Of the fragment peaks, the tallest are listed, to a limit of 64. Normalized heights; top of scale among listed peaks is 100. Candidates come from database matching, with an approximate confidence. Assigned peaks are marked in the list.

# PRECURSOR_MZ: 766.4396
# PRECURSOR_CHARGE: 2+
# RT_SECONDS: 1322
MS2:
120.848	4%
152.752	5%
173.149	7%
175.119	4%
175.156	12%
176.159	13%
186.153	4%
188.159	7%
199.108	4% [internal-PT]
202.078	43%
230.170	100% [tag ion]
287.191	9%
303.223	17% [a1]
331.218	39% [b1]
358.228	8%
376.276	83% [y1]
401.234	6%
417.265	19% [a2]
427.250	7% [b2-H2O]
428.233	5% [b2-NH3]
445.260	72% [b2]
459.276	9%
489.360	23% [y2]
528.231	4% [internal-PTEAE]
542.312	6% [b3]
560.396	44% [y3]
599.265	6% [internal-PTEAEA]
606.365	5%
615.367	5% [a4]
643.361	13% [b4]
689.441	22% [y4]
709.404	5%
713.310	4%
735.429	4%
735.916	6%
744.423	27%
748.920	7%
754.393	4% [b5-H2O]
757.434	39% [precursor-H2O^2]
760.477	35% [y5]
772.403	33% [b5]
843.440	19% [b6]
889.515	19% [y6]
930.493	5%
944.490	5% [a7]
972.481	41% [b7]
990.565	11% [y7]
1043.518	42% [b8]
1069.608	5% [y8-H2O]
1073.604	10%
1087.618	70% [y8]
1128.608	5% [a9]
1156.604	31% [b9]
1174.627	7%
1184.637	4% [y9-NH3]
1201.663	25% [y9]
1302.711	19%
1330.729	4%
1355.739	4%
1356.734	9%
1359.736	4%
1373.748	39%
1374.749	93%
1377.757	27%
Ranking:
1) [+229.1629]-TNPTEAEAIK[+229.1629]	99%
Modified residues: a TMT 6/10/11-plex tag on the N-terminus and a TMT 6/10/11-plex tag on K10
Intensity explained: 68%
Backbone bonds with an ion: 9 of 9
Source protein: UDP-glucose 6-dehydrogenase (EU348_16745, A0A411DQY8)
Residues: 188-197
Residues whose order the peaks leave open: none

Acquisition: Origin (species): Chryseobacterium sp. P567. The sample: strain: WX1; material: cells; time: 24 h; medium: doxycycline degradation medium. Enzymatic digestion was performed using trypsin. Fragment spectra were generated by HCD and measured on Orbitrap Exploris 480.